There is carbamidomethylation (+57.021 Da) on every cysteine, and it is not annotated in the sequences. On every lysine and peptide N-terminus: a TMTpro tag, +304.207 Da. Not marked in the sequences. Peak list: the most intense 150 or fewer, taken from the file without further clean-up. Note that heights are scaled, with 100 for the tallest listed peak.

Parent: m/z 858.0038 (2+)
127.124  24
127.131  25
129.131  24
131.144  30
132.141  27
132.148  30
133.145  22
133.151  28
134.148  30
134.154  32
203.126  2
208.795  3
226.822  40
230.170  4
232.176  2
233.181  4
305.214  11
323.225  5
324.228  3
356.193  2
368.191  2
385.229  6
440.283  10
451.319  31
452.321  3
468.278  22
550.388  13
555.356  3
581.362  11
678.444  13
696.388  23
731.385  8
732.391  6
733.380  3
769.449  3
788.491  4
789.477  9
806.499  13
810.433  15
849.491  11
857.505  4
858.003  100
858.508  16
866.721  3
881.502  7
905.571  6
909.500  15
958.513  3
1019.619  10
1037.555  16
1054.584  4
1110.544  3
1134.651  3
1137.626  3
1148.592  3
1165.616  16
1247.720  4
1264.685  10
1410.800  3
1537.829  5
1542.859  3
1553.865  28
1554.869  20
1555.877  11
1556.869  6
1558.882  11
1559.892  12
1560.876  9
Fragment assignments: 451.32 y1 +K, 550.39 y2 +V, 678.44 y3 +Q, 806.50 y4 +Q, 905.57 y5 +V, 1019.62 y6 +N, 1134.65 y7 +D, 1247.72 y8 +L, 468.28 b1 +Y, 581.36 b2 +L, 696.39 b3 +D, 810.43 b4 +N, 909.50 b5 +V, 1037.56 b6 +Q, 1165.62 b7 +Q, 1264.69 b8 +V, 788.49 y4-H2O, 789.48 y4-NH3, 1148.59 b7-NH3, 440.28 a1, 881.50 a5, 1137.63 a7, 849.49 parent-NH3^2+, 858.00 parent^2+, 356.19 int(VQQ), 305.21 cleaved tag, 127.12 reporter ion, 127.13 reporter ion, 129.13 reporter ion, 131.14 reporter ion, 132.14 reporter ion, 132.15 reporter ion, 133.15 reporter ion, 133.15 reporter ion, 134.15 reporter ion, 134.15 reporter ion, 452.32 y1 isotope, 858.51 parent^2+ isotope
ID: YLDNVQQVK - near certain
Calculated monoisotopic mass: 1713.9911 Da | Error: +1.2 ppm | Share of listed intensity explained: 75% | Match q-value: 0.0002 | Source protein: DNA 3'-5' helicase (Bd3139, Q6MIL6) | Residues: 963-971 | Organism: Bdellovibrio bacteriovorus | Stretches of unproven order: none

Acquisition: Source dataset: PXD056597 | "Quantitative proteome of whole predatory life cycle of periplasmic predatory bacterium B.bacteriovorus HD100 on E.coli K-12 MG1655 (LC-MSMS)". The sample was sourced from Bdellovibrio bacteriovorus HD100. Recorded for this sample: strain: HD100 and K-12 MG1655; material: cell pellet; genotype: wild type; medium: Ca/HEPES buffer. Proteolysis: trypsin. These spectra were measured on Orbitrap Fusion Lumos.